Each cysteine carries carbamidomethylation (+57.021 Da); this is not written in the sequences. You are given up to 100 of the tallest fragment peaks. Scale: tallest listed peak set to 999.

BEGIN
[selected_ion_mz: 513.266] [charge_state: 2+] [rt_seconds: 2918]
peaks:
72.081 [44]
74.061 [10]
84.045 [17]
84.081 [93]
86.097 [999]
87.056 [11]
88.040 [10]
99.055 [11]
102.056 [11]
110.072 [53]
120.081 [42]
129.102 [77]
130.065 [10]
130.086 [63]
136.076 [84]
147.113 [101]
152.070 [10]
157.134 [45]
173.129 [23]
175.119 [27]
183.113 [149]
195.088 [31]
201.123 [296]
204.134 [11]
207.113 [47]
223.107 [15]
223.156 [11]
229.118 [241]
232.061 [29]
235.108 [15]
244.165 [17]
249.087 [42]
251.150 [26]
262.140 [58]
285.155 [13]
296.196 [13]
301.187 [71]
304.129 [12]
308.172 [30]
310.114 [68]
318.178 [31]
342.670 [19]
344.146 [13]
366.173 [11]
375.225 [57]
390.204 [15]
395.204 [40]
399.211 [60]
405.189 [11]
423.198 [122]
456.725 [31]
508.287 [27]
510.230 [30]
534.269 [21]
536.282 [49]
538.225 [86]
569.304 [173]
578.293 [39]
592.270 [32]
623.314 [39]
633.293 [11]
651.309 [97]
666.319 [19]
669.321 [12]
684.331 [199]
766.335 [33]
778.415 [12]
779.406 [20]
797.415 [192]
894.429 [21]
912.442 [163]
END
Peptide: LDLDGHLDK
Assignment confidence: 99%
Explained intensity: 74% | Bonds covered: 7 of 8 | Species: Segatella baroniae | Neutral mass: 1024.517 Da | Cleavage: one end was not made by the enzyme | Stretches of unproven order: G5-H6
Peak assignments:
mz,ion
84.081,K-NH3 immonium
86.097,L/I immonium
88.040,D immonium
110.072,H immonium
129.102,y1-H2O
130.086,y1-NH3
147.113,y1
195.088,internal GH
201.123,a2
223.156,internal HL-CO
229.118,b2
251.150,internal HL
262.140,y2
285.155,y5^2
308.172,internal GHL
310.114,internal DGH
342.670,y6^2
344.146,internal DLD
375.225,y3
390.204,y7-H2O^2
399.211,y7^2
423.198,internal LDGH
456.725,y8^2
569.304,y5
623.314,a6
633.293,b6-H2O
651.309,b6
666.319,y6-H2O
684.331,y6
779.406,y7-H2O
797.415,y7
894.429,y8-H2O
912.442,y8

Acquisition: Sampled organism(s): Segatella baroniae B14. Experimental condition: strain: B14; material: cells; medium: M2-B. The proteins were cleaved with trypsin. Mass spectrometer: Q Exactive HF. Fragmentation method: HCD.